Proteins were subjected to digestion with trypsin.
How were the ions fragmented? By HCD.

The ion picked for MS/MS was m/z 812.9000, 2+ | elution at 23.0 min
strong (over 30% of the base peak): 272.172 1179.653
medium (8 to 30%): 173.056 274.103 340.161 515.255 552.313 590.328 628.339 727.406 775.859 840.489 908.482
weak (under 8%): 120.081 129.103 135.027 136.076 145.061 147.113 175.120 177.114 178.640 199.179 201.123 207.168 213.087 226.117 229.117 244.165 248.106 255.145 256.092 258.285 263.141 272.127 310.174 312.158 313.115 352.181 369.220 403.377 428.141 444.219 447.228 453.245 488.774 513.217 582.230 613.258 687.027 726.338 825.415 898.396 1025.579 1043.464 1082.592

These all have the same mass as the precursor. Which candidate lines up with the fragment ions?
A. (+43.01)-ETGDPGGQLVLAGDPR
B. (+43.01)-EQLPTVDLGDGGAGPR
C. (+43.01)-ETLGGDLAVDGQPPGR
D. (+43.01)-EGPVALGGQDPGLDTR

A fits best. Ion matches (b and y): 14 for A, 3 for B, 4 for C and 2 for D.

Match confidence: very high
Fragment matches:
y1 175.12
y2 272.17
y4 444.22
y5 515.26
y6 628.34
y7 727.41
y8 840.49
y10 1025.58
y11 1082.59
y12 1179.65
y12²⁺ 590.33
b1 173.06
b2 274.10
b9 898.40
y2-NH3 255.15
b2-H2O 256.09
b3-H2O 313.12
b4-H2O 428.14
a1 145.06
int(DP) 213.09
int(PGGQ) 340.16
int(PGGQL) 453.25
int(PGGQLV) 552.31